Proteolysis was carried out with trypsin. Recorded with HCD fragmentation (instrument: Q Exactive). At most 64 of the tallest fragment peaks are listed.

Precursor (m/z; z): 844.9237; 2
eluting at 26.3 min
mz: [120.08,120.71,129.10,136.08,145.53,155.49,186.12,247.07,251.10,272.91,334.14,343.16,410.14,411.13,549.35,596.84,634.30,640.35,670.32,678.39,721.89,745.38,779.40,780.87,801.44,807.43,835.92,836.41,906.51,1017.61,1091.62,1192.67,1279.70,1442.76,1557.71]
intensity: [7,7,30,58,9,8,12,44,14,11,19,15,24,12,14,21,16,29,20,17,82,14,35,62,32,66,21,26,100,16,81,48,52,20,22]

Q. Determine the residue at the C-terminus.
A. It is lysine (K).

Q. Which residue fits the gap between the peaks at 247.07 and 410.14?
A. The separation is 163.07, consistent with tyrosine (Y) at residue mass 163.06.

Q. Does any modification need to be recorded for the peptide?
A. No reportable modification.

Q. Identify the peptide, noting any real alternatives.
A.
1. MDYSTGKVEEVFRK | 99%

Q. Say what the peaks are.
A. y7 (906.51) | y12++ (721.89) | y9 (1091.62) | y6 (807.43) | immonium Y (136.08) | y11 (1279.70) | y10 (1192.67) | b2 (247.07) | y13++ (779.40) | y1-H2O (129.10) | y11++ (640.35) | p-NH3++ (836.41) | b3 (410.14) | y10++ (596.84) | p-H2O++ (835.92) | y12 (1442.76) | y5 (678.39) | y4 (549.35) | int(YS) (251.10) | int(GK) (186.12) | immonium F (120.08)

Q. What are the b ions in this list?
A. b2 and b3.

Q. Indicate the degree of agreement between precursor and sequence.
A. The expected m/z is 844.9193, making the error +5.3 ppm.

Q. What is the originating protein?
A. GGGtGRT protein (ANACAC_01373, B0MCT1, Anaerostipes caccae), residues 177 to 190.

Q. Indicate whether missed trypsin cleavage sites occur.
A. 2 skipped, after K7 and R13.